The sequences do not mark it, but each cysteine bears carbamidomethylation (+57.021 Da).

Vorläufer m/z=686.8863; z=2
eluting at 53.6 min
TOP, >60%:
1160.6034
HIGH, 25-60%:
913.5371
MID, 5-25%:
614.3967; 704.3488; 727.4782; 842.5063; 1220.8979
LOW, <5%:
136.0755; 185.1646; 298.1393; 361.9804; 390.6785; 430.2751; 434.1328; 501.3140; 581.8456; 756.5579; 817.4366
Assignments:
  1160.6034 y11
  913.5371 y9
  842.5063 y8
  614.3967 y6
  727.4782 y7
  185.1646 a2
  501.3140 y5
  430.2751 y4
  434.1328 SCAD internal
Top hit: VISCADILALAAR, near certain, 99%
PTMs: only the fixed ones; Calculated mass: 1371.7544 Da; Precursor error: +2.6 ppm; Matched intensity: 85%; Specificity: one end was not made by the enzyme

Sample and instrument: The peptides result from digestion with trypsin. Spectra were acquired on Q Exactive.